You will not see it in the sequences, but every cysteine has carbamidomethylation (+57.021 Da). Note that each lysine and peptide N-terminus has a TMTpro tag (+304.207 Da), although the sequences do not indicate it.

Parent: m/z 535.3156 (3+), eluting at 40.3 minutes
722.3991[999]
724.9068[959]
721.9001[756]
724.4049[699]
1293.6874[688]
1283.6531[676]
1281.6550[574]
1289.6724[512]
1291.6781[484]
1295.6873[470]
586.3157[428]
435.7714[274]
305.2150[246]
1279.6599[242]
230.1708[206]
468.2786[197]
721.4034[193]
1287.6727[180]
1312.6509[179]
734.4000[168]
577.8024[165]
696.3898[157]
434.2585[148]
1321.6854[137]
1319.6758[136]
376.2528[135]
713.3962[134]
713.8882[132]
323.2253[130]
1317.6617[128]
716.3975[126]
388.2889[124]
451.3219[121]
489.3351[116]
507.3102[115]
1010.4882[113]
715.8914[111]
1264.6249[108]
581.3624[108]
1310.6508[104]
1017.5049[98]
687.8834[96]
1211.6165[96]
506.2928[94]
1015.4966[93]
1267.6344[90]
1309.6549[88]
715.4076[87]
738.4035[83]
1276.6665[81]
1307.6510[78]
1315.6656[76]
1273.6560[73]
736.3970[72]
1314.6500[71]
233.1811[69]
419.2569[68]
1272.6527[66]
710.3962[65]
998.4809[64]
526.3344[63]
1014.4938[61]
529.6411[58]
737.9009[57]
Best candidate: unknown

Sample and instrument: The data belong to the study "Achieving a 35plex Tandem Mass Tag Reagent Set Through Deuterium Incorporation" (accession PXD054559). Species of origin: Homo sapiens. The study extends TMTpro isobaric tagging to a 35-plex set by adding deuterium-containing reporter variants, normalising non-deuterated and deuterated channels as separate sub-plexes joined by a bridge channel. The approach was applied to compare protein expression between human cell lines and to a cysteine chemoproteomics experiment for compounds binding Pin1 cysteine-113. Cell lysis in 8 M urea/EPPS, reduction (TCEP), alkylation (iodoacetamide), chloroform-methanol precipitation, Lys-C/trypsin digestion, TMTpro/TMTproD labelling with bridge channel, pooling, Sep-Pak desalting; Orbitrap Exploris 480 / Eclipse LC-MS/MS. The digest was prepared with trypsin. Frag. method: HCD.